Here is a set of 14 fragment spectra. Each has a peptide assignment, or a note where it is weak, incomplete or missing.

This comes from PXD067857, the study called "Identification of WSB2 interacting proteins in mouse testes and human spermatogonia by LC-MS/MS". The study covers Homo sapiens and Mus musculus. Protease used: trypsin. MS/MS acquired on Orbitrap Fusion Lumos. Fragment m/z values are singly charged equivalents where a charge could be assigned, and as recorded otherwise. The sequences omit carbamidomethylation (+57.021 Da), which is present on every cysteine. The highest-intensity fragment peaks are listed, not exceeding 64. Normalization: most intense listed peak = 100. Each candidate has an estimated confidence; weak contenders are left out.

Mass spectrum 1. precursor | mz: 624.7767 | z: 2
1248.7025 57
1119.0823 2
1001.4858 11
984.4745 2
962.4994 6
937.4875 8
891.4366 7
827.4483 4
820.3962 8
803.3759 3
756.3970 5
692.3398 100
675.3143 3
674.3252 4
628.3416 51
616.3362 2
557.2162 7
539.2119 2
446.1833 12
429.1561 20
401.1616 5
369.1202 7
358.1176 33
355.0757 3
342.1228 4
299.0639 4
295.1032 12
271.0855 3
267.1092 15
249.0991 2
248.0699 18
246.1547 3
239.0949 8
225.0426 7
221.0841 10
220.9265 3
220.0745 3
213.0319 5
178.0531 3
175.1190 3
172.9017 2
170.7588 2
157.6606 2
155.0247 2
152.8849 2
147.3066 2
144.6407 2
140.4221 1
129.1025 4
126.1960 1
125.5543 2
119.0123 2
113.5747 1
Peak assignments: 175.1190 [y1], 246.1547 [y2], 692.3398 [y6], 820.3962 [y7], 891.4366 [y8], 358.1176 [b3], 429.1561 [b4], 557.2162 [b5], 628.3416 [y6-CH4SO], 674.3252 [y6-H2O], 675.3143 [y6-NH3], 756.3970 [y7-CH4SO], 803.3759 [y7-NH3], 1001.4858 [y9-H2O], 401.1616 [a4]
Peptide call: S[Dehydrated]CQAQPTTM[Oxidation]AR (40%); else none of these (60%)

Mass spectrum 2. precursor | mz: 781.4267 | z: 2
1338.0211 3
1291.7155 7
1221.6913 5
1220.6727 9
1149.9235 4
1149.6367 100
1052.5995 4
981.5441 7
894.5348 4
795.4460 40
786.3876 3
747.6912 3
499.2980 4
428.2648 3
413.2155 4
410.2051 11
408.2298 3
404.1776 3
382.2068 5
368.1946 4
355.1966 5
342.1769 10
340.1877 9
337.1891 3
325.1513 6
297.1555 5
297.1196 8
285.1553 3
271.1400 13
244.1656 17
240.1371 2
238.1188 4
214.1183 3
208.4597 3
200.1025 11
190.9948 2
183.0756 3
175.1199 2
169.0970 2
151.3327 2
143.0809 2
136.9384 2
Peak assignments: 175.1199 [y1], 428.2648 [y3], 499.2980 [y4], 795.4460 [y7], 981.5441 [y9], 1149.6367 [y11], 1220.6727 [y12], 1291.7155 [y13], 200.1025 [b2], 271.1400 [b3], 342.1769 [b4], 413.2155 [b5], 183.0756 [b2-NH3], 325.1513 [b4-NH3], 143.0809 [AA internal], 169.0970 [AP internal], 214.1183 [AAA internal], 297.1555 [PAQ internal], 355.1966 [PASV internal], 368.1946 [PAQA internal]
Peptide call: AQAAAPASVPAQAPK[Formyl]R (90%)
Formula: C67H112N22O21
From protein: Large ribosomal subunit protein eL29 (RPL29, P47914)
Organism: Homo sapiens

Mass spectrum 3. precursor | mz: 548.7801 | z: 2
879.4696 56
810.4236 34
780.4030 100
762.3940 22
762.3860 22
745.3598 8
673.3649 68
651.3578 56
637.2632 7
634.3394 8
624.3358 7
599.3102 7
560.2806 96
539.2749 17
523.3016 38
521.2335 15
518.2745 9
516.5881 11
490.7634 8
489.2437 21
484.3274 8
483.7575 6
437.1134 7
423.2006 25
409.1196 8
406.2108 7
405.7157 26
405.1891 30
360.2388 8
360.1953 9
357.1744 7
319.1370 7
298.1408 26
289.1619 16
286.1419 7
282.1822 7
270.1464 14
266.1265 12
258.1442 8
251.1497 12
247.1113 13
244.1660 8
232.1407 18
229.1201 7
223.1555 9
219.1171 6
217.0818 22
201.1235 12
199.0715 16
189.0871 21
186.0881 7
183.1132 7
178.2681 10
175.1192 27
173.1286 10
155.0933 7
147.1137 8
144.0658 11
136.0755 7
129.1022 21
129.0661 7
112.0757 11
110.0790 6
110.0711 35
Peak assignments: 175.1192 [y1], 232.1407 [y2], 360.2388 [y3], 523.3016 [y4], 651.3578 [y5], 780.4030 [y6], 879.4696 [y7], 490.7634 [y8++], 217.0818 [b2], 634.3394 [y5-NH3], 762.3860 [y6-H2O], 199.0715 [b2-H2O], 298.1408 [b3-H2O], 189.0871 [a2], 539.2749 [precursor-H2O++], 357.1744 [VEQ internal], 136.0755 [immonium Y]
Peptide call: DTVEQYKGR as its M+1 isotope (90%)
Formula: C46H74N14O17
From protein: Unconventional myosin-Id (Myo1d, Q5SYD0)
Organism: Mus musculus

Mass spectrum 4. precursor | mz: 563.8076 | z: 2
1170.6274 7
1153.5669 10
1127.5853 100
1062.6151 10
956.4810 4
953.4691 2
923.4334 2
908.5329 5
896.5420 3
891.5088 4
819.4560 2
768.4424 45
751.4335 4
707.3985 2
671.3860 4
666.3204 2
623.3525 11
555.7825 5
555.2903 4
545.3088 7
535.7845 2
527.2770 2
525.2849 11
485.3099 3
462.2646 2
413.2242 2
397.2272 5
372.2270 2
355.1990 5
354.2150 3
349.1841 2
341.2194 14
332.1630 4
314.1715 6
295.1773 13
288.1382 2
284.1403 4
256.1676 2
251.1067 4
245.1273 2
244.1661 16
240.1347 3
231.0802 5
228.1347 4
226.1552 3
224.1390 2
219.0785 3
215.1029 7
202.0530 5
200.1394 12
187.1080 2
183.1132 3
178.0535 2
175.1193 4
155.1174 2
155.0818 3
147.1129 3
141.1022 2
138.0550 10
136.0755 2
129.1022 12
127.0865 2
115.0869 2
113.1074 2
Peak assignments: 147.1129 [y1], 244.1661 [y2], 372.2270 [y3], 485.3099 [y4], 671.3860 [y5], 768.4424 [y6], 896.5420 [y7], 231.0802 [b2], 129.1022 [y1-H2O], 226.1552 [y2-H2O], 354.2150 [y3-H2O], 355.1990 [y3-NH3], 555.2903 [precursor-NH3++], 397.2272 [PWI internal], 525.2849 [PWIQ internal]
Peptide call: [Formyl]-AMKPWIQPK (75%); else AMK[Formyl]PWIQPK (10%); else none of these (15%)
Same sequence; the site is what is uncertain.
From protein: Alpha-S2-casein (CSN1S2, P02663)
Organism: Bos taurus

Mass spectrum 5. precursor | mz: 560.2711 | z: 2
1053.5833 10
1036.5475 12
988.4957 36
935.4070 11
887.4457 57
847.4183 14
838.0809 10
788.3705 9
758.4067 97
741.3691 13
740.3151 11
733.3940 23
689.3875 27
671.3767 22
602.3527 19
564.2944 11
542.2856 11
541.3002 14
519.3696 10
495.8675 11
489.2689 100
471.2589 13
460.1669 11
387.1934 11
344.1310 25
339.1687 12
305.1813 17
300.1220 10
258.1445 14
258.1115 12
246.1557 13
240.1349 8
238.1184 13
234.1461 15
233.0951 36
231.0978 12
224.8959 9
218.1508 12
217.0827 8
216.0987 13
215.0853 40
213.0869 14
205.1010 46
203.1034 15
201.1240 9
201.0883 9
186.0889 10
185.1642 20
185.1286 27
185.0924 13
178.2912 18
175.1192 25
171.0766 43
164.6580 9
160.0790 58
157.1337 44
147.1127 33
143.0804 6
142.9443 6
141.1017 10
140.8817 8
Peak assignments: 147.1127 [y1], 234.1461 [y2], 305.1813 [y3], 489.2689 [y5], 602.3527 [y6], 689.3875 [y7], 758.4067 [y8], 887.4457 [y9], 988.4957 [y10], 233.0951 [b2], 471.2589 [y5-H2O], 671.3767 [y7-H2O], 741.3691 [y8-NH3], 215.0853 [b2-H2O], 344.1310 [b3-H2O], 205.1010 [a2], 185.0924 [PS internal], 201.1240 [SL internal], 203.1034 [TE-CO internal], 213.0869 [TE-H2O internal], 231.0978 [TE internal], 300.1220 [TES[Dehydrated] internal]
Peptide call: MTES[Dehydrated]SLPSASK (50%); else MTESS[Dehydrated]LPSASK (40%)
Same sequence; the site is what is uncertain.

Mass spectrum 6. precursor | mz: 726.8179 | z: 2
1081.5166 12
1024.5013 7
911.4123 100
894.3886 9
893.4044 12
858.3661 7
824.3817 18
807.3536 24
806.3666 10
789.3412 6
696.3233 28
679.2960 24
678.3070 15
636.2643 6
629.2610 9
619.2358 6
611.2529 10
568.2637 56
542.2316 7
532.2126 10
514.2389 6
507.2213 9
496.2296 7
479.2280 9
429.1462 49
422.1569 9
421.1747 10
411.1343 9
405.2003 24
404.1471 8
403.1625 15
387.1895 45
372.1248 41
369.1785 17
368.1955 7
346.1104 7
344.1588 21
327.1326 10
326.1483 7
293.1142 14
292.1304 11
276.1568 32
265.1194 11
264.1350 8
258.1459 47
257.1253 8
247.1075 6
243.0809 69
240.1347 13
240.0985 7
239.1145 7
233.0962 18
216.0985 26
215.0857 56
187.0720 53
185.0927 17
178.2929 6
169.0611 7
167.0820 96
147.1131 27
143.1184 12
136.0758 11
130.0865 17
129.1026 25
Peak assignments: 147.1131 [y1], 276.1568 [y2], 405.2003 [y3], 568.2637 [y4], 696.3233 [y5], 824.3817 [y6], 911.4123 [y7], 1024.5013 [y8], 1081.5166 [y9], 372.1248 [b3], 429.1462 [b4], 542.2316 [b5], 629.2610 [b6], 129.1026 [y1-H2O], 130.0865 [y1-NH3], 258.1459 [y2-H2O], 387.1895 [y3-H2O], 678.3070 [y5-H2O], 679.2960 [y5-NH3], 806.3666 [y6-H2O], 807.3536 [y6-NH3], 893.4044 [y7-H2O], 894.3886 [y7-NH3], 243.0809 [b2-H2O], 411.1343 [b4-H2O], 611.2529 [b6-H2O], 233.0962 [a2], 514.2389 [a5], 169.0611 [E[Dehydrated]G internal], 216.0985 [SQ internal], 257.1253 [QQ internal], 264.1350 [QY-CO internal], 265.1194 [YE-CO internal], 292.1304 [QY internal], 293.1142 [YE internal], 326.1483 [SQQ-H2O internal], 344.1588 [SQQ internal], 369.1785 [E[Dehydrated]GLS internal], 403.1625 [QYE-H2O internal], 404.1471 [YEE-H2O internal], 421.1747 [QYE internal], 422.1569 [YEE internal], 507.2213 [SQQY internal], 136.0758 [immonium Y]
Peptide call: EME[Dehydrated]GLSQQYEEK (50%); else E[Dehydrated]MEGLSQQYEEK (35%)
Same sequence; the site is what is uncertain.
From protein: Myosin-11 (Myh11, O08638)
Organism: Mus musculus

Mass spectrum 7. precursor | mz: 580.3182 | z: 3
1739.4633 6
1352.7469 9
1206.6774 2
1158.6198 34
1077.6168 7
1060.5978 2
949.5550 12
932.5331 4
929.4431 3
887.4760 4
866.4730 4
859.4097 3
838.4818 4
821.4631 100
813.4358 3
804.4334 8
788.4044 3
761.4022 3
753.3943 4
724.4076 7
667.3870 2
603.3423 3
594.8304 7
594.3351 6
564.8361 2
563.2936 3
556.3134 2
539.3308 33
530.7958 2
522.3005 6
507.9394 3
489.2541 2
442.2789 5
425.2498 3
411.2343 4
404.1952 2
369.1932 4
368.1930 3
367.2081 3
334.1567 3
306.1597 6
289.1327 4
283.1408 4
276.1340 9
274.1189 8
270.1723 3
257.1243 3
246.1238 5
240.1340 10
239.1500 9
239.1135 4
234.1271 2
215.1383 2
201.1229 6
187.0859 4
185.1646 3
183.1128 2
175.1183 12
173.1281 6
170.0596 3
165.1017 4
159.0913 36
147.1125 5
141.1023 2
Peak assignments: 175.1183 [y1], 442.2789 [y3], 539.3308 [y4], 270.1723 [y4++], 667.3870 [y5], 724.4076 [y6], 821.4631 [y7], 411.2343 [y7++], 949.5550 [y8], 1077.6168 [y9], 603.3423 [y10++], 1352.7469 [y11], 813.4358 [y13++], 201.1229 [b2], 425.2498 [y3-NH3], 522.3005 [y4-NH3], 804.4334 [y7-NH3], 932.5331 [y8-NH3], 1060.5978 [y9-NH3], 530.7958 [y9-NH3++], 594.8304 [y10-NH3++], 761.4022 [y12-NH3++], 183.1128 [b2-H2O], 369.1932 [b3-H2O], 173.1281 [a2], 246.1238 [SW-CO internal], 257.1243 [QQ internal], 274.1189 [SW internal], 276.1340 [FQ internal], 283.1408 [PGQ internal], 306.1597 [WF-CO internal], 334.1567 [WF internal], 404.1952 [FQQ internal], 159.0913 [immonium W]
Peptide call: LSWFQQKPGQPPK[Acetyl]R (90%)
Formula: C81H123N23O20

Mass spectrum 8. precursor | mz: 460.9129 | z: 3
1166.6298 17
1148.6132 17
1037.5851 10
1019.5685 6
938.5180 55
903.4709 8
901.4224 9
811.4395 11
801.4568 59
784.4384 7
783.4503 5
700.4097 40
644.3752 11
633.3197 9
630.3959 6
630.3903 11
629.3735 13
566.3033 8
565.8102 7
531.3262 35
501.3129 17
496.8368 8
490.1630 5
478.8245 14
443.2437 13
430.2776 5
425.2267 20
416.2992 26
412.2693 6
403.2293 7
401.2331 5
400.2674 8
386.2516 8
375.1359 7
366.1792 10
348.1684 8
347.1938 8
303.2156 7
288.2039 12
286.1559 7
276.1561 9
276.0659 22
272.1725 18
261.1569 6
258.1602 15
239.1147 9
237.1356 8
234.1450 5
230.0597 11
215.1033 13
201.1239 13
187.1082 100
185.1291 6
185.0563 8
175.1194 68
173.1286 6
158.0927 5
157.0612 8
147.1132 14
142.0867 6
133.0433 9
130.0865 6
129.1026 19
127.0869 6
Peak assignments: 175.1194 [y1], 272.1725 [y2], 400.2674 [y3], 501.3129 [y4], 629.3735 [y5], 700.4097 [y6], 801.4568 [y7], 401.2331 [y7++], 938.5180 [y8], 1037.5851 [y9], 1166.6298 [y10], 215.1033 [b2], 158.0927 [y1-NH3], 783.4503 [y7-H2O], 784.4384 [y7-NH3], 1019.5685 [y9-H2O], 1148.6132 [y10-H2O], 187.1082 [a2], 237.1356 [VH internal], 239.1147 [HT internal], 348.1684 [EVH-H2O internal], 366.1792 [EVH internal]
Peptide call: DVEVHTAQTKPR (99%)
Formula: C58H97N19O20

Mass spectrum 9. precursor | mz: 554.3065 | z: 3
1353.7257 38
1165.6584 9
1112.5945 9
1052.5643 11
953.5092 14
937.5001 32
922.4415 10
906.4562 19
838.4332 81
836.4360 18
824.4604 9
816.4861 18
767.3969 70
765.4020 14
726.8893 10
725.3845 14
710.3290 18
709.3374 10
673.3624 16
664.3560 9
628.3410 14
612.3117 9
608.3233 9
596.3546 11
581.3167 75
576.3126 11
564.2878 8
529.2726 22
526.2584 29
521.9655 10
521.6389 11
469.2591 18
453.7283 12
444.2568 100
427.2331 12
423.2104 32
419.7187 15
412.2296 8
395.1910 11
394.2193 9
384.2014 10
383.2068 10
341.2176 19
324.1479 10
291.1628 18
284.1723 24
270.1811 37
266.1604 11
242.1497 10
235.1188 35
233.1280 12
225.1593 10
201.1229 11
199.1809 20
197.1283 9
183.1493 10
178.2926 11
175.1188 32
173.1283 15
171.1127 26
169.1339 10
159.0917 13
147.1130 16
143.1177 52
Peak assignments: 147.1130 [y1], 284.1723 [y2], 412.2296 [y3], 596.3546 [y5], 725.3845 [y6], 824.4604 [y7], 953.5092 [y8], 1052.5643 [y9], 1165.6584 [y10], 608.3233 [b5], 836.4360 [b7], 266.1604 [y2-H2O], 394.2193 [y3-H2O], 233.1280 [a2]
Peptide call: YPPHLVEVEAIQHK as its M+1 isotope (90%)
Formula: C77H118N20O21

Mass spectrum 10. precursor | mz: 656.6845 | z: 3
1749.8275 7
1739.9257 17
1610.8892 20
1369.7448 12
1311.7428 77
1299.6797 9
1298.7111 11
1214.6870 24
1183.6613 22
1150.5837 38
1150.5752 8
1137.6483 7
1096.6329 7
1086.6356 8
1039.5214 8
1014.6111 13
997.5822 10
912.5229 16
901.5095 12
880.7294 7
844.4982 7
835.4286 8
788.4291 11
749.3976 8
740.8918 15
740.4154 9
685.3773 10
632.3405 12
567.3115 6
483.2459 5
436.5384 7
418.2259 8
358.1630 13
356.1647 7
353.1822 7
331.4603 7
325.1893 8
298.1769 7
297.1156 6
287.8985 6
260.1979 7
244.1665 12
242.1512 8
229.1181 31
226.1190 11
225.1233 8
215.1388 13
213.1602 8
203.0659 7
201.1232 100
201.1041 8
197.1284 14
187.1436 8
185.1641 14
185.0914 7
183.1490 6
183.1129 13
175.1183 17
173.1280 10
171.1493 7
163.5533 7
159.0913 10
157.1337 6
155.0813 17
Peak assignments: 260.1979 [y2], 912.5229 [y8], 1096.6329 [y10], 1183.6613 [y11], 1298.7111 [y12], 1369.7448 [y13], 685.3773 [y13++], 749.3976 [y14++], 1610.8892 [y15], 1739.9257 [y16], 229.1181 [b2], 358.1630 [b3], 740.8918 [y14-NH3++], 201.1232 [a2]
Peptide call: DLELQADSAIKGRE[Dehydrated]EAIK (40%); else DLELQADSAIKGREE[Dehydrated]AIK (40%); else none of these (20%)
Same sequence; the site is what is uncertain.

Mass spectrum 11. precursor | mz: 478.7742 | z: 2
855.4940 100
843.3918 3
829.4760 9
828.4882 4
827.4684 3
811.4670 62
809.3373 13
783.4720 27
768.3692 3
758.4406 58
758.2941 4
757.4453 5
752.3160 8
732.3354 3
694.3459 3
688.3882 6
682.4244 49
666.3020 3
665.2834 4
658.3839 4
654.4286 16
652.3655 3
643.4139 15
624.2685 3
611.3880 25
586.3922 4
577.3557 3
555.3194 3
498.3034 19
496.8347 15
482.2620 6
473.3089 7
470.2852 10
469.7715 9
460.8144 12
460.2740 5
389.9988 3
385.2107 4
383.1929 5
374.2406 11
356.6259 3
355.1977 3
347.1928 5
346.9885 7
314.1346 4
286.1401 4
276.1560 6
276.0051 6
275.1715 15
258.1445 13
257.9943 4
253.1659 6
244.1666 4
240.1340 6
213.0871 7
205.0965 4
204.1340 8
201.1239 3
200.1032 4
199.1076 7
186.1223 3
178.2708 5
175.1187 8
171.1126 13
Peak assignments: 204.1340 [y2], 275.1715 [y3], 374.2406 [y4], 473.3089 [y5], 586.3922 [y6], 643.4139 [y7], 758.4406 [y8], 855.4940 [y9], 199.1076 [b2], 314.1346 [b3], 186.1223 [y2-H2O], 258.1445 [y3-NH3], 171.1126 [a2], 286.1401 [a3], 469.7715 [precursor-H2O++], 383.1929 [PN[Deamidated]GI internal], 385.2107 [N[Deamidated]GIV internal], 482.2620 [PN[Deamidated]GIV internal]
Peptide call: TPN[Deamidated]GIVVAGK (99%)
Formula: C42H73N11O14
From protein: Phosphorylase b kinase regulatory subunit beta (Phkb, Q7TSH2)
Organism: Mus musculus

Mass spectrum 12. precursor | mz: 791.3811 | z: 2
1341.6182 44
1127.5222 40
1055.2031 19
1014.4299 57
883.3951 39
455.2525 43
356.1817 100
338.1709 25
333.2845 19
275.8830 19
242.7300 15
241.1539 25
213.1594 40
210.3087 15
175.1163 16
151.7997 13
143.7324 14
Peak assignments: 175.1163 [y1], 883.3951 [y7], 1014.4299 [y8], 1127.5222 [y9], 1341.6182 [y11], 241.1539 [b2], 356.1817 [b3], 455.2525 [b4], 338.1709 [b3-H2O], 213.1594 [a2]
Peptide call: [Delta:H(2)C(2)]-ITDVIMAFQAMCR (75%); else none of these (25%)

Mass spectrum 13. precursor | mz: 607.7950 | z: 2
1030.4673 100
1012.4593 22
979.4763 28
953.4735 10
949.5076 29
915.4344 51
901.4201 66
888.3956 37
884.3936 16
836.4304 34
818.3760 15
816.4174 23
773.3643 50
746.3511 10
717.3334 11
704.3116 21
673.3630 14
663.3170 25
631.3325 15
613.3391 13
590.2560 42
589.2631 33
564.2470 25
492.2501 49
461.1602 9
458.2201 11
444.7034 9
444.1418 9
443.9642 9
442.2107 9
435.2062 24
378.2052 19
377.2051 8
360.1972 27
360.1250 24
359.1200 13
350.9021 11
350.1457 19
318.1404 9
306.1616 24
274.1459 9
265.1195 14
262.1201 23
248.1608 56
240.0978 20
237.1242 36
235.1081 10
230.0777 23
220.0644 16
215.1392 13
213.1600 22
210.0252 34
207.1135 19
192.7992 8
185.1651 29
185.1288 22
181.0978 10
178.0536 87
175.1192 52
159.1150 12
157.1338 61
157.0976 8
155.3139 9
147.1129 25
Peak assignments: no assignments
Peptide call: unassigned

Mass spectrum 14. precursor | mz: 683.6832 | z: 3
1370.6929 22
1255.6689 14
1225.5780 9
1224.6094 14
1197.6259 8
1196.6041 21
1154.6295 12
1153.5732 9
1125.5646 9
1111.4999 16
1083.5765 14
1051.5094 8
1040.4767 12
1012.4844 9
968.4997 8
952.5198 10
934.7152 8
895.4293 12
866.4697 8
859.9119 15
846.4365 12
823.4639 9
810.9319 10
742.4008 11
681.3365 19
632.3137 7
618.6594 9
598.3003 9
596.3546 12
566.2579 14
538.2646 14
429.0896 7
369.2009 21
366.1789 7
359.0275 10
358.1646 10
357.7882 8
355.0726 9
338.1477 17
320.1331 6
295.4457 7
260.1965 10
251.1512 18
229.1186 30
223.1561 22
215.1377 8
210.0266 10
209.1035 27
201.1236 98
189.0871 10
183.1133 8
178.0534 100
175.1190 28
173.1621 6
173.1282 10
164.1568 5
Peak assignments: 260.1965 [y2], 1083.5765 [y9], 1154.6295 [y10], 1255.6689 [y11], 1370.6929 [y12], 742.4008 [y13++], 810.9319 [y14++], 846.4365 [y15++], 229.1186 [b2], 358.1646 [b3], 566.2579 [b5], 895.4293 [b8], 859.9119 [b15++], 952.5198 [y8-NH3], 201.1236 [a2], 538.2646 [a5], 320.1331 [EAH-H2O internal], 338.1477 [EAH internal], 366.1789 [HID internal]
Peptide call: DLEAHIDTANKNRE[Dehydrated]EAIK (40%); else DLEAHIDTANKNREE[Dehydrated]AIK (40%); else none of these (20%)
Same sequence; the site is what is uncertain.